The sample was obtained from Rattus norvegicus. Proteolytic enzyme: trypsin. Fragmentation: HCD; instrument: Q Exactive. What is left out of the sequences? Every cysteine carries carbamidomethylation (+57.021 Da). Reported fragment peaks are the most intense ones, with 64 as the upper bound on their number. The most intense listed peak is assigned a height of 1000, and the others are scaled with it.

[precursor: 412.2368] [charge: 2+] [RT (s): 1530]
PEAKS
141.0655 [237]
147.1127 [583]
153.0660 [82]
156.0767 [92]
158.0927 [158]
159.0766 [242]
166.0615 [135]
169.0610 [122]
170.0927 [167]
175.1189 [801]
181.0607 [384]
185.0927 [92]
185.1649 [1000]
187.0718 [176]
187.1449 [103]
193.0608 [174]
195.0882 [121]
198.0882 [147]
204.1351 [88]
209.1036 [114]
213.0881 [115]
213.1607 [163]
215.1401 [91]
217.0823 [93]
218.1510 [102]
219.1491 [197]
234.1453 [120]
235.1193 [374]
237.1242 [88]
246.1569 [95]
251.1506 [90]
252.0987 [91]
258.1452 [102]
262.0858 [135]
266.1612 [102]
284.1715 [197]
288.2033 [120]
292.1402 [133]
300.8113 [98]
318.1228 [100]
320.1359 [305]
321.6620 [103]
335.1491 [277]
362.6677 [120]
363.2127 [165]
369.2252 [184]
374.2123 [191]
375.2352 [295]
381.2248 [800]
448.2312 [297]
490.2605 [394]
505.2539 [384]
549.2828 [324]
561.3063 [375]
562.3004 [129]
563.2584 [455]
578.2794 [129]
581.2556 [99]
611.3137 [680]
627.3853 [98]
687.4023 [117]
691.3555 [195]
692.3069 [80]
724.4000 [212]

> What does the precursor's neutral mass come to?
822.459 Da, which is the difference m/z − 1.00728 multiplied by 2.

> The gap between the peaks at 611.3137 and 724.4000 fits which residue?
The peaks are 113.0863 apart, matching leucine or isoleucine (L/I) with residue mass 113.0841.

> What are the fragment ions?
147.1127: y1 | 284.1715: y2 | 381.2248: y3 | 611.3137: y5 | 724.4000: y6 | 213.1607: b2 | 266.1612: y2-H2O | 363.2127: y3-H2O | 185.1649: a2

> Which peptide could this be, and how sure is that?
VITEPHK
Conf.: 0.95

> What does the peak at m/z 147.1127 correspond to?
m/z 147.1127 represents y1, namely the last residue (K), charge 1+.

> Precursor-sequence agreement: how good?
Using the theoretical m/z of 412.2373, one obtains an error of -1.1 ppm.

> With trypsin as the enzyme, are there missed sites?
No missed sites.